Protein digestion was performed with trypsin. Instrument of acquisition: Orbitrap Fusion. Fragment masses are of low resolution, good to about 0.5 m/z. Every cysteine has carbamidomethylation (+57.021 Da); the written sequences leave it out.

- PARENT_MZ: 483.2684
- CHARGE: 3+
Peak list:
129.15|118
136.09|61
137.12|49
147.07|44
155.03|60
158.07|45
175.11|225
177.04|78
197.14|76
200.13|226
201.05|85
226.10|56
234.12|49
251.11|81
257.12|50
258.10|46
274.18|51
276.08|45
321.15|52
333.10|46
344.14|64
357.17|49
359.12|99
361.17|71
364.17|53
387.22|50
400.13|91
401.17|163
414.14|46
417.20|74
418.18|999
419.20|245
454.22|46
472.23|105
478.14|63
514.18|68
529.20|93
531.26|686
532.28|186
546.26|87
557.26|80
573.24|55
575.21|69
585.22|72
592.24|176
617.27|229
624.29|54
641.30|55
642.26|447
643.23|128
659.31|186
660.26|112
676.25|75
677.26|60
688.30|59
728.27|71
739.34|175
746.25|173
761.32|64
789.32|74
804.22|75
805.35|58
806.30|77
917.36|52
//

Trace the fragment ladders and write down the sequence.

For the precursor at m/z 483.2684 in charge state 3+, the neutral mass is 1446.783 Da.

From the C-terminus, the y series, with water plus one proton (19.018) as its origin:
y1 175.11: +156.09 = R
y2 274.18: +99.07 = V
y3 361.17: +86.99 = S
y4 418.18: +57.01 = G
y5 531.26: +113.08 = L/I
y6 659.31: +128.05 = K/Q
y7 806.30: +146.99 = F
From the last y ion to the whole peptide (MH+): 641.49 = residues left unassigned

Starting from a proton (1.007), the b series reads from the N-terminus:
b ion 357.17: +356.16 = residues left unassigned
b ion 472.23: +115.06 = D
b ion 585.22: +112.99 = L/I
b ion 642.26: +57.04 = G
b ion 789.32: +147.06 = F
b ion 917.36: +128.04 = K/Q

What the steps support is [gap 356.16]DLGF(K/Q)LGSVR; they leave the rest open. L stands for leucine or isoleucine, which have the same mass.

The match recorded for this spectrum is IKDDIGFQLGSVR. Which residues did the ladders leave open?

Gap 356.16 -> IKD (356.206)
The peptide's calculated mass is 1446.783 Da.

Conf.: firm
Peak labels: 418.18 y4; 531.26 y5; 642.26 b6; 419.20 y4 M+1; 175.11 y1; 532.28 y5 M+1; 659.31 y6; 401.17 y4-NH3; 643.23 b6 M+1; 472.23 b4; 400.13 y4-H2O; 546.26 y10²⁺; 806.30 y7; 789.32 b7; 585.22 b5; 361.17 y3; 344.14 y3-NH3; 641.30 y6-H2O; 624.29 b6-H2O; 917.36 b8; 274.18 y2; 357.17 b3; 454.22 b4-H2O; 158.07 y1-NH3